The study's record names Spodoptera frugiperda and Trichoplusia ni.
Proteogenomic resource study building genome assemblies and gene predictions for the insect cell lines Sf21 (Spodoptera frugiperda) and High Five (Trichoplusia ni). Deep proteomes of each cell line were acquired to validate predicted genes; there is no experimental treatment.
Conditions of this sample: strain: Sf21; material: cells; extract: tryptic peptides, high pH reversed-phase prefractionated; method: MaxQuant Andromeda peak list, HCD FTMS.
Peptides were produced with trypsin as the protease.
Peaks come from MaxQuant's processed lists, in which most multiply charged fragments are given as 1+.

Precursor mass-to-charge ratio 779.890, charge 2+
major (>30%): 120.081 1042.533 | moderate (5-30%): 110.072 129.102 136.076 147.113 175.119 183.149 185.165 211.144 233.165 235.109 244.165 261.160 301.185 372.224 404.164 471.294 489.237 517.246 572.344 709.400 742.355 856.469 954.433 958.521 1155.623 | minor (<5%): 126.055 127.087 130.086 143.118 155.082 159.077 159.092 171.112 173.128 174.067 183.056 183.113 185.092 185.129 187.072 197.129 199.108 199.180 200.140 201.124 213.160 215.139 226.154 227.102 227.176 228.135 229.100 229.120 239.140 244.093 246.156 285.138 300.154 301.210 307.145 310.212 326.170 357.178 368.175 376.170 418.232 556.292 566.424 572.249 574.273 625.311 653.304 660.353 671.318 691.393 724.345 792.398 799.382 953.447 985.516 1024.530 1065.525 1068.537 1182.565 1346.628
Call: C(+39.99)IFLGEFHTVAGPK (70%); alternatively something else (30%)
Precursor neutral mass: 1557.765 Da
Ions assigned: 110.072 = imm H; 120.081 = imm F; 127.087 = int GP-CO; 129.102 = y1-H2O; 130.086 = y1-NH3; 143.118 = int LG-CO; 147.113 = y1; 155.082 = int GP; 159.077 = int GE-CO; 171.112 = int LG; 173.128 = int TV-CO; 183.113 = int TV-H2O; 187.072 = int GE; 201.124 = int TV; 226.154 = y2-H2O; 228.135 = int VAG; 229.100 = a2; 233.165 = int IF-CO; 244.165 = y2; 261.160 = int IF; 300.154 = int LGE; 301.185 = y3; 372.224 = y4; 376.170 = a3; 404.164 = b3; 471.294 = y5; 517.246 = b4; 572.344 = y6; 574.273 = b5; 691.393 = y7-H2O; 709.400 = y7; 856.469 = y8; 985.516 = y9; 1024.530 = y10-H2O; 1042.533 = y10; 1155.623 = y11